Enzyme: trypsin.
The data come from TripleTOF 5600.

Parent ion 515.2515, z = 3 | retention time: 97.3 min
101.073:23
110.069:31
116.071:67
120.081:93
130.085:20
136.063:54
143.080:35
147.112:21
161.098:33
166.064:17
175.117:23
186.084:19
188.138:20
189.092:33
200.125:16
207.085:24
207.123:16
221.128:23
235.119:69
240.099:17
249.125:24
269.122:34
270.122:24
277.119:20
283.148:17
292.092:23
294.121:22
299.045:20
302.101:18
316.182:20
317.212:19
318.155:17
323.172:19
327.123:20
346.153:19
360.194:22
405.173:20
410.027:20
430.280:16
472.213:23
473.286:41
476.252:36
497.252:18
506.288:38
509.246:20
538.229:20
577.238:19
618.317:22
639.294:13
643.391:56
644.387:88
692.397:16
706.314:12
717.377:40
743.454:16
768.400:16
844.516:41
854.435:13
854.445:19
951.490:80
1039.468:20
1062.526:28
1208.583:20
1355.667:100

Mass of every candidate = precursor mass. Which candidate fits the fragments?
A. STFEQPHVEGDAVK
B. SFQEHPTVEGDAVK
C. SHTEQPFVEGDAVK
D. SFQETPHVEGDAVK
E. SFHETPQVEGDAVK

It's A: STFEQPHVEGDAVK. The counts of b and y ions that match are 9 for A, 4 for B, 4 for C, 7 for D and 4 for E.

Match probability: 99%
Annotation:
- 110.069: imm H
- 120.081: imm F
- 130.085: y1-NH3
- 147.112: y1
- 317.212: y3
- 405.173: int. FEQ
- 476.252: y9++
- 509.246: prec-H2O+++
- 618.317: y6
- 717.377: y7
- 854.435: y8
- 951.490: y9
- 1062.526: y10-NH3
- 1208.583: y11
- 1355.667: y12